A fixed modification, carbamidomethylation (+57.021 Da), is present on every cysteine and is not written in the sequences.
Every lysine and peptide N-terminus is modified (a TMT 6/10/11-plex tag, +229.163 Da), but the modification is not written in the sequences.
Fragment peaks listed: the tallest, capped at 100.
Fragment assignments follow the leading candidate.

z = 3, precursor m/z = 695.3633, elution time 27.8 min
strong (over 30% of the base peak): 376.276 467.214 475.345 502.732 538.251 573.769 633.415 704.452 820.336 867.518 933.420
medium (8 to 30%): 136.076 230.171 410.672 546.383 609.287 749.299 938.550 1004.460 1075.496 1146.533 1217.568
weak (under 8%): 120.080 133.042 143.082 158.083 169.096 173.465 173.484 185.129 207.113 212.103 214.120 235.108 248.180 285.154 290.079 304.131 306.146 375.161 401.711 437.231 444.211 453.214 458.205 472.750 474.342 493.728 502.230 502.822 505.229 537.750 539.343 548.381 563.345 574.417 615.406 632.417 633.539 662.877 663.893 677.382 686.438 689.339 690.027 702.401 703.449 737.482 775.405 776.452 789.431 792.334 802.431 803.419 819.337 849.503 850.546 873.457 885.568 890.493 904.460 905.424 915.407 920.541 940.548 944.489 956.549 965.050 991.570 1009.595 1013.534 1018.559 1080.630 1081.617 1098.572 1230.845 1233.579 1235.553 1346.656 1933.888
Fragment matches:
ion	m/z
y1+ +K	376.276
y2+ +V	475.345
y3+ +A	546.383
y4+ +S	633.415
y5+ +A	704.452
y6+ +Y	867.518
y7+ +A	938.550
y8+ +A	1009.595
y9+ +A	1080.630
b2+ +CD	505.229
b4+ +ED	749.299
b5+ +A	820.336
b6+ +I	933.420
b7+ +A	1004.460
b8+ +A	1075.496
b9+ +A	1146.533
b10+ +A	1217.568
y4-H2O+	615.406
y5-H2O+	686.438
y6-H2O+	849.503
y7-H2O+	920.541
b6-H2O+	915.407
a6+	905.424
internal AA	143.082
internal AI	185.129
internal AY-CO	207.113
internal AAA	214.120
internal AY	235.108
internal AAAA	285.154
internal AAY	306.146
imm(C(cam))	133.042
imm(Y)	136.076
intact tag	230.171
Suggested sequence: CDEDAIAAAAYASAVK, probability 99%
Modified residues: only the fixed ones
Monoisotopic mass: 2083.0662 Da
Protein match: Apple domain-containing protein (CHLRE_16g692200v5, A0A2K3CSI6)
Species: Chlamydomonas reinhardtii
Probable second peptide in the scan: EGDTGLAACELYVVK, 3+, precursor 695.04. Ions: y3+ 574.417, y4+ 737.482, b7+ 873.457, b8+ 944.489, b11+ 1346.656

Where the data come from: The specimen is from Chlamydomonas reinhardtii. Sample details: material: extracellular vesicles from culture medium. Digested with trypsin. Spectra were recorded on Orbitrap Fusion using HCD fragmentation.